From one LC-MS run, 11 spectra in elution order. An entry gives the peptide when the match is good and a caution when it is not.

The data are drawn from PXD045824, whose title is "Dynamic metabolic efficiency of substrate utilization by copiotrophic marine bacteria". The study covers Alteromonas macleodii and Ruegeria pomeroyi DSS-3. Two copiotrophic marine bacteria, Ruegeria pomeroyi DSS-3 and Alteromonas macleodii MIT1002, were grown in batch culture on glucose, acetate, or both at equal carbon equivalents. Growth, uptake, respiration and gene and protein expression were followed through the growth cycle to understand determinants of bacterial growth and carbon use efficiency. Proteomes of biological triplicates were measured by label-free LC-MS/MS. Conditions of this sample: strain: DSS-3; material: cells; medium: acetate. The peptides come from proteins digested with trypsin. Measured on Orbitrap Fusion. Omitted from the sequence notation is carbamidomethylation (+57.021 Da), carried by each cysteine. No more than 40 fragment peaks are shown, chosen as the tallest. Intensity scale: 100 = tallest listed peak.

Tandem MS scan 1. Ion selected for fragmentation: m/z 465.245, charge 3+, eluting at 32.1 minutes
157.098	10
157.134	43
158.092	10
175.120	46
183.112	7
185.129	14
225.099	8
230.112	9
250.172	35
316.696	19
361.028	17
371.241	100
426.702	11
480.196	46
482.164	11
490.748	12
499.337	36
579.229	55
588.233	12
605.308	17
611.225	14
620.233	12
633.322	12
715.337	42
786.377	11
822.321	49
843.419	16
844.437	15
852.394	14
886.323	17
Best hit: KALTQHGGDDPVR
Assignment confidence: very likely, 90%
Other candidates: nothing close
Theoretical neutral mass: 1392.7110 Da
Share of listed intensity explained: 34%
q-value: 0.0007
Protein's organism: Ruegeria pomeroyi
Observed mass: 1392.713 Da
Marked peaks:
157.098	10	n/a
157.134	43	n/a
158.092	10	y1-NH3
175.120	46	y1
183.112	7	b2-NH3
185.129	14	n/a
225.099	8	n/a
230.112	9	n/a
250.172	35	n/a
316.696	19	n/a
361.028	17	n/a
371.241	100	y3
426.702	11	y8 2+
480.196	46	n/a
482.164	11	n/a
490.748	12	n/a
499.337	36	n/a
579.229	55	n/a
588.233	12	n/a
605.308	17	n/a
611.225	14	n/a
620.233	12	n/a
633.322	12	y12 2+
715.337	42	y7
786.377	11	n/a
822.321	49	n/a
843.419	16	n/a
844.437	15	n/a
852.394	14	y8
886.323	17	n/a

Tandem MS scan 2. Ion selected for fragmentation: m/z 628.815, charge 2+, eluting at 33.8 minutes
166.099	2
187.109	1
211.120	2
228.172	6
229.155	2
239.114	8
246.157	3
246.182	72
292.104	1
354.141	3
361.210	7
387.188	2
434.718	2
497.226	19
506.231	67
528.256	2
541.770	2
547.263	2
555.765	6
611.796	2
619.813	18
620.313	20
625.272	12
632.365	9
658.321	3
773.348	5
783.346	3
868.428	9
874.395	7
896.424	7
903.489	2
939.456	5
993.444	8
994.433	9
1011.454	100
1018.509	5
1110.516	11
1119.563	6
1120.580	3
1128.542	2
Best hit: HTDRDTGLDVK
Assignment confidence: near certain, 99%
Other candidates: nothing close
Theoretical neutral mass: 1255.6157 Da
Share of listed intensity explained: 89%
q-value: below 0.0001
Protein's organism: Ruegeria pomeroyi
Observed mass: 1255.615 Da
Marked peaks:
166.099	2	n/a
187.109	1	n/a
211.120	2	a2
228.172	6	y2-H2O
229.155	2	y2-NH3
239.114	8	b2
246.157	3	n/a
246.182	72	y2
292.104	1	n/a
354.141	3	b3
361.210	7	y3
387.188	2	internal DTGL
434.718	2	n/a
497.226	19	b9-H2O 2+
506.231	67	b9 2+
528.256	2	n/a
541.770	2	n/a
547.263	2	n/a
555.765	6	b10 2+
611.796	2	n/a
619.813	18	p-H2O 2+
620.313	20	p-H2O 2+ isotope
625.272	12	b5
632.365	9	y6
658.321	3	n/a
773.348	5	n/a
783.346	3	b7
868.428	9	a8
874.395	7	n/a
896.424	7	b8
903.489	2	y8
939.456	5	n/a
993.444	8	b9-H2O
994.433	9	b9-NH3
1011.454	100	b9
1018.509	5	n/a
1110.516	11	b10
1119.563	6	y10
1120.580	3	n/a
1128.542	2	n/a

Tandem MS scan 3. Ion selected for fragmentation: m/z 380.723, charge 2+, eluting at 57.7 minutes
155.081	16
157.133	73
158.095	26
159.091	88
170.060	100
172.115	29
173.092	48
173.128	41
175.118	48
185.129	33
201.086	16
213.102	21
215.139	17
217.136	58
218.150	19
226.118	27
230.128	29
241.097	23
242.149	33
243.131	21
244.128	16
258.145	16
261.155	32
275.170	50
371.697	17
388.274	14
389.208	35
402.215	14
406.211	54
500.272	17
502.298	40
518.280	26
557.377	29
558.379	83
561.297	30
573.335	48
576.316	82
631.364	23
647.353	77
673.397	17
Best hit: LAGIMGAK
Assignment confidence: near certain, 99%
Other candidates: nothing close
Theoretical neutral mass: 759.4313 Da
Share of listed intensity explained: 29%
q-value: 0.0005
Protein's organism: Ruegeria pomeroyi
Observed mass: 759.431 Da
Marked peaks:
155.081	16	n/a
157.133	73	a2
158.095	26	n/a
159.091	88	n/a
170.060	100	n/a
172.115	29	n/a
173.092	48	n/a
173.128	41	n/a
175.118	48	n/a
185.129	33	b2
201.086	16	n/a
213.102	21	n/a
215.139	17	n/a
217.136	58	n/a
218.150	19	y2
226.118	27	n/a
230.128	29	n/a
241.097	23	n/a
242.149	33	b3
243.131	21	n/a
244.128	16	n/a
258.145	16	y3-NH3
261.155	32	n/a
275.170	50	y3
371.697	17	n/a
388.274	14	n/a
389.208	35	n/a
402.215	14	n/a
406.211	54	y4
500.272	17	n/a
502.298	40	n/a
518.280	26	n/a
557.377	29	n/a
558.379	83	n/a
561.297	30	n/a
573.335	48	n/a
576.316	82	y6
631.364	23	n/a
647.353	77	y7
673.397	17	n/a

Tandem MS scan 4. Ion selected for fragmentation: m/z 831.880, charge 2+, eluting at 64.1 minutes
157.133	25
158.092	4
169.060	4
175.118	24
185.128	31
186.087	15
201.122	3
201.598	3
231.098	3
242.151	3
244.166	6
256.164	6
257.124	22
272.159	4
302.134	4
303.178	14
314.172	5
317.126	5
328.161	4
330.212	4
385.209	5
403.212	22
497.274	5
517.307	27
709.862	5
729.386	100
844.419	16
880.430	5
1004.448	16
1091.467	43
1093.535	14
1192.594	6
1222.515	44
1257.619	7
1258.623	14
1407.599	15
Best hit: ALAGQMSCDPDTIQR
Assignment confidence: near certain, 99%
Other candidates: nothing close
Theoretical neutral mass: 1661.7501 Da
Share of listed intensity explained: 77%
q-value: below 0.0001
Protein's organism: Ruegeria pomeroyi
Observed mass: 1661.745 Da
Marked peaks:
157.133	25	a2
158.092	4	y1-NH3
169.060	4	n/a
175.118	24	y1
185.128	31	b2
186.087	15	internal GQ
201.122	3	n/a
201.598	3	n/a
231.098	3	n/a
242.151	3	internal IQ
244.166	6	n/a
256.164	6	b3
257.124	22	internal AGQ
272.159	4	n/a
302.134	4	n/a
303.178	14	y2
314.172	5	n/a
317.126	5	internal GQM
328.161	4	n/a
330.212	4	n/a
385.209	5	n/a
403.212	22	n/a
497.274	5	n/a
517.307	27	y4
709.862	5	n/a
729.386	100	y6
844.419	16	y7
880.430	5	n/a
1004.448	16	y8
1091.467	43	y9
1093.535	14	n/a
1192.594	6	n/a
1222.515	44	y10
1257.619	7	n/a
1258.623	14	n/a
1407.599	15	y12

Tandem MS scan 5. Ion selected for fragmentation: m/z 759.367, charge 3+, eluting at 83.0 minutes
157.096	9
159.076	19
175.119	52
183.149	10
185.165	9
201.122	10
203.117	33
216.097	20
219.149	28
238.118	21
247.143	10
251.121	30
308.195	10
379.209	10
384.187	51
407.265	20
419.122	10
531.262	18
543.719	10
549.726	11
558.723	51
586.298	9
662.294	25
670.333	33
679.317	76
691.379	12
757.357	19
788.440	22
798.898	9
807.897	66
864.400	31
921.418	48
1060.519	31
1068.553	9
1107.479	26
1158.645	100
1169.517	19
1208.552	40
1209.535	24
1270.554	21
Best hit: FMPSAQPPLVTGEGGQGSMQTR
Assignment confidence: very likely, 90%
Other candidates: nothing close
Theoretical neutral mass: 2275.0725 Da
Share of listed intensity explained: 43%
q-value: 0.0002
Protein's organism: Ruegeria pomeroyi
Observed mass: 2275.079 Da
Marked peaks:
157.096	9	n/a
159.076	19	n/a
175.119	52	y1
183.149	10	n/a
185.165	9	n/a
201.122	10	n/a
203.117	33	n/a
216.097	20	n/a
219.149	28	n/a
238.118	21	n/a
247.143	10	n/a
251.121	30	a2
308.195	10	internal PPL
379.209	10	n/a
384.187	51	internal PSAQ
407.265	20	internal PPLV
419.122	10	n/a
531.262	18	n/a
543.719	10	n/a
549.726	11	n/a
558.723	51	n/a
586.298	9	n/a
662.294	25	b6
670.333	33	n/a
679.317	76	y6
691.379	12	n/a
757.357	19	n/a
788.440	22	n/a
798.898	9	y16-H2O 2+
807.897	66	y16 2+
864.400	31	y8
921.418	48	y9
1060.519	31	n/a
1068.553	9	b10
1107.479	26	y11
1158.645	100	n/a
1169.517	19	n/a
1208.552	40	n/a
1209.535	24	n/a
1270.554	21	n/a

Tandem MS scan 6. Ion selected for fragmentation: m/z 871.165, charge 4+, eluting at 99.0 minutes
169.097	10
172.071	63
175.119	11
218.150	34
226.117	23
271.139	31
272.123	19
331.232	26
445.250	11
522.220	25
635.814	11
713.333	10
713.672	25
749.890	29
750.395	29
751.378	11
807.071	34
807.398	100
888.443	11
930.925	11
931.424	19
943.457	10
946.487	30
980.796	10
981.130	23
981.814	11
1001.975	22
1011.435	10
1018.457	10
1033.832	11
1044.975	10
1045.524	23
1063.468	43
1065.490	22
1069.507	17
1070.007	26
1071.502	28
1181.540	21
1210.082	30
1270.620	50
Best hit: NGVDGVYDKDPALHDDAVRYDEISYDEVLAK
Assignment confidence: very likely, 90%
Other candidates: nothing close
Theoretical neutral mass: 3480.6321 Da
Share of listed intensity explained: 47%
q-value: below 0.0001
Protein's organism: Ruegeria pomeroyi
Observed mass: 3480.631 Da
Marked peaks:
169.097	10	n/a
172.071	63	b2
175.119	11	n/a
218.150	34	y2
226.117	23	n/a
271.139	31	b3
272.123	19	internal GVD
331.232	26	y3
445.250	11	n/a
522.220	25	internal YDKD
635.814	11	n/a
713.333	10	y18 3+
713.672	25	y18 3+ isotope
749.890	29	n/a
750.395	29	n/a
751.378	11	n/a
807.071	34	y21 3+
807.398	100	n/a
888.443	11	n/a
930.925	11	n/a
931.424	19	b9-NH3
943.457	10	y16 2+
946.487	30	n/a
980.796	10	y25 3+
981.130	23	y25 3+ isotope
981.814	11	n/a
1001.975	22	n/a
1011.435	10	n/a
1018.457	10	n/a
1033.832	11	n/a
1044.975	10	n/a
1045.524	23	n/a
1063.468	43	b10
1065.490	22	n/a
1069.507	17	y18 2+
1070.007	26	y18 2+ isotope
1071.502	28	n/a
1181.540	21	n/a
1210.082	30	y21 2+
1270.620	50	n/a

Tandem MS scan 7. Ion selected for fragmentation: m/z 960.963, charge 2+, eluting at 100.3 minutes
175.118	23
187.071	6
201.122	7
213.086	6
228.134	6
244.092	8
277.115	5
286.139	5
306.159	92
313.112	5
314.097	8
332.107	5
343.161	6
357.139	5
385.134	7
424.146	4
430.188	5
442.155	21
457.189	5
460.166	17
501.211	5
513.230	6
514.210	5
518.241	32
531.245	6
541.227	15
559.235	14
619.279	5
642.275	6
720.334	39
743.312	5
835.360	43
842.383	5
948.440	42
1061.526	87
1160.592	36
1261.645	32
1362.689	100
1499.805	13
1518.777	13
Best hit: ESDAGVTTVLIDTTPDMR
Assignment confidence: near certain, 99%
Other candidates: nothing close
Theoretical neutral mass: 1919.9146 Da
Share of listed intensity explained: 92%
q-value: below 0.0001
Protein's organism: Ruegeria pomeroyi
Observed mass: 1919.911 Da
Marked peaks:
175.118	23	y1
187.071	6	internal DA
201.122	7	internal VT
213.086	6	internal PD
228.134	6	internal AGV
244.092	8	internal DAG
277.115	5	n/a
286.139	5	n/a
306.159	92	y2
313.112	5	n/a
314.097	8	b3-H2O
332.107	5	b3
343.161	6	internal DAGV
357.139	5	n/a
385.134	7	b4-H2O
424.146	4	n/a
430.188	5	n/a
442.155	21	b5-H2O
457.189	5	n/a
460.166	17	b5
501.211	5	y4-NH3
513.230	6	n/a
514.210	5	n/a
518.241	32	y4
531.245	6	n/a
541.227	15	b6-H2O
559.235	14	b6
619.279	5	y5
642.275	6	b7-H2O
720.334	39	y6
743.312	5	b8-H2O
835.360	43	y7
842.383	5	b9-H2O
948.440	42	y8
1061.526	87	y9
1160.592	36	y10
1261.645	32	y11
1362.689	100	y12
1499.805	13	n/a
1518.777	13	y14

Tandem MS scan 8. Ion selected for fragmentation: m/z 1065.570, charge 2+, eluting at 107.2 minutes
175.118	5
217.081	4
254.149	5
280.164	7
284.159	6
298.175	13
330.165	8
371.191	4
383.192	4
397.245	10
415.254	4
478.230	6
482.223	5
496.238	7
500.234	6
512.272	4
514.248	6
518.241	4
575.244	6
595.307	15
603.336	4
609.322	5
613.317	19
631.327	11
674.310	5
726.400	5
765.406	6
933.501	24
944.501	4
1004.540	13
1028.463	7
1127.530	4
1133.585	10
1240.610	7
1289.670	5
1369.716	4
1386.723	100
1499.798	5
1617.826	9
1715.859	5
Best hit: ITTVSEIPGVEAPAYQDVLK
Assignment confidence: very likely, 90%
Other candidates: nothing close
Theoretical neutral mass: 2129.1256 Da
Share of listed intensity explained: 68%
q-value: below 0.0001
Protein's organism: Ruegeria pomeroyi
Observed mass: 2129.125 Da
Marked peaks:
175.118	5	n/a
217.081	4	internal SE
254.149	5	internal PGV
280.164	7	n/a
284.159	6	n/a
298.175	13	b3-H2O
330.165	8	internal SEI
371.191	4	n/a
383.192	4	internal PGVE
397.245	10	b4-H2O
415.254	4	b4
478.230	6	n/a
482.223	5	n/a
496.238	7	n/a
500.234	6	n/a
512.272	4	n/a
514.248	6	n/a
518.241	4	n/a
575.244	6	internal PAYQD
595.307	15	n/a
603.336	4	a6
609.322	5	n/a
613.317	19	b6-H2O
631.327	11	b6
674.310	5	internal PAYQDV
726.400	5	b7-H2O
765.406	6	y6
933.501	24	y8
944.501	4	n/a
1004.540	13	y9
1028.463	7	n/a
1127.530	4	n/a
1133.585	10	y10
1240.610	7	n/a
1289.670	5	y12
1369.716	4	n/a
1386.723	100	y13
1499.798	5	y14
1617.826	9	n/a
1715.859	5	n/a

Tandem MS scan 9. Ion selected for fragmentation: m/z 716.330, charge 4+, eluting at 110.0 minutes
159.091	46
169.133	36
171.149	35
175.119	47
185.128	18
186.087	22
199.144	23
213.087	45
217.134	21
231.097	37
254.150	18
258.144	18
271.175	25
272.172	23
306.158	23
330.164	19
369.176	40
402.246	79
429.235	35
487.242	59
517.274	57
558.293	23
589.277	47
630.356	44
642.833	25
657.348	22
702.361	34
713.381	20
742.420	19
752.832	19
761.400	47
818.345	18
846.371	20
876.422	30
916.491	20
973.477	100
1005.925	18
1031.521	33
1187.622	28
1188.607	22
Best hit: VVTEVEPVGDFWEAEENHQDYLEK
Assignment confidence: toss-up, 60%
Other candidates: nothing close
Observed mass: 2861.291 Da
Marked peaks:
159.091	46	imm. W
169.133	36	n/a
171.149	35	a2
175.119	47	n/a
185.128	18	n/a
186.087	22	n/a
199.144	23	b2
213.087	45	n/a
217.134	21	n/a
231.097	37	n/a
254.150	18	n/a
258.144	18	y2-H2O
271.175	25	n/a
272.172	23	n/a
306.158	23	n/a
330.164	19	n/a
369.176	40	n/a
402.246	79	n/a
429.235	35	b4
487.242	59	n/a
517.274	57	n/a
558.293	23	n/a
589.277	47	n/a
630.356	44	n/a
642.833	25	n/a
657.348	22	b6
702.361	34	n/a
713.381	20	n/a
742.420	19	n/a
752.832	19	y12 2+
761.400	47	n/a
818.345	18	n/a
846.371	20	n/a
876.422	30	n/a
916.491	20	n/a
973.477	100	n/a
1005.925	18	n/a
1031.521	33	n/a
1187.622	28	n/a
1188.607	22	n/a
Likely also present: GAGLETAILSNGSPDMLDGAVR, charge 3, m/z 715.36; its peaks: 175.119 y1, 186.087 b3, 402.246 y4, 517.274 y5, 630.356 y6, 713.381 b8, 761.400 y7, 876.422 y8, 973.477 y9

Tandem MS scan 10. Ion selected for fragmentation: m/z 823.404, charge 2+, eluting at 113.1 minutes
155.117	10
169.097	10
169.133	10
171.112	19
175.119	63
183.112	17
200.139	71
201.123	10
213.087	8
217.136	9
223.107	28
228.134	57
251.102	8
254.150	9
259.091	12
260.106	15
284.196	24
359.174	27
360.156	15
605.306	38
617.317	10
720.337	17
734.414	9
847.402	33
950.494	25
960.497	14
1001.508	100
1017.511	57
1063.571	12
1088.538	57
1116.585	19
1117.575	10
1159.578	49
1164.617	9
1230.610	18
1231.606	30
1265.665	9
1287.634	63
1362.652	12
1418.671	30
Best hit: NLMGAASPAIDAMIDR
Assignment confidence: near certain, 99%
Other candidates: nothing close
Theoretical neutral mass: 1644.7964 Da
Share of listed intensity explained: 61%
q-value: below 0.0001
Protein's organism: Ruegeria pomeroyi
Observed mass: 1644.793 Da
Marked peaks:
155.117	10	n/a
169.097	10	internal PA
169.133	10	n/a
171.112	19	n/a
175.119	63	y1
183.112	17	n/a
200.139	71	a2
201.123	10	n/a
213.087	8	n/a
217.136	9	n/a
223.107	28	n/a
228.134	57	b2
251.102	8	n/a
254.150	9	n/a
259.091	12	n/a
260.106	15	internal MGA
284.196	24	n/a
359.174	27	b3
360.156	15	internal MID
605.306	38	y5
617.317	10	n/a
720.337	17	y6
734.414	9	n/a
847.402	33	n/a
950.494	25	n/a
960.497	14	n/a
1001.508	100	y9
1017.511	57	n/a
1063.571	12	n/a
1088.538	57	y10
1116.585	19	n/a
1117.575	10	n/a
1159.578	49	y11
1164.617	9	n/a
1230.610	18	y12
1231.606	30	n/a
1265.665	9	n/a
1287.634	63	y13
1362.652	12	n/a
1418.671	30	y14
Likely also present: SYETTLSEGLLFER, charge 2, m/z 822.91; its peaks: 251.102 b2, 734.414 y6, 950.494 y8, 1063.571 y9, 1164.617 y10, 1265.665 y11

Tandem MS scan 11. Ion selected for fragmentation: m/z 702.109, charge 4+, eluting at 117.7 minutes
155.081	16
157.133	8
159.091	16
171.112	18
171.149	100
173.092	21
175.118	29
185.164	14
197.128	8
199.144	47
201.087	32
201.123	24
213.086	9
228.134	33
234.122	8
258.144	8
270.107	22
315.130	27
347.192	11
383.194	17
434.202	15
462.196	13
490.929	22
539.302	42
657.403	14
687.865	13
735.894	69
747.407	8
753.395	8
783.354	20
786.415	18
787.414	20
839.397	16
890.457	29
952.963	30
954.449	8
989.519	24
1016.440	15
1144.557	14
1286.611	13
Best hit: AENFLTETQSLTPGDLVVHVDHGIGR
Assignment confidence: very likely, 90%
Other candidates: nothing close
Theoretical neutral mass: 2804.4093 Da
Share of listed intensity explained: 48%
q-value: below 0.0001
Protein's organism: Ruegeria pomeroyi
Observed mass: 2804.407 Da
Marked peaks:
155.081	16	n/a
157.133	8	n/a
159.091	16	n/a
171.112	18	n/a
171.149	100	n/a
173.092	21	a2
175.118	29	y1
185.164	14	n/a
197.128	8	n/a
199.144	47	n/a
201.087	32	b2
201.123	24	n/a
213.086	9	n/a
228.134	33	internal GIG
234.122	8	n/a
258.144	8	n/a
270.107	22	internal PGD
315.130	27	b3
347.192	11	n/a
383.194	17	internal PGDL
434.202	15	a4
462.196	13	b4
490.929	22	y14 3+
539.302	42	y5
657.403	14	n/a
687.865	13	n/a
735.894	69	y14 2+
747.407	8	n/a
753.395	8	y7
783.354	20	n/a
786.415	18	y15 2+
787.414	20	n/a
839.397	16	n/a
890.457	29	y8
952.963	30	n/a
954.449	8	n/a
989.519	24	y9
1016.440	15	n/a
1144.557	14	n/a
1286.611	13	n/a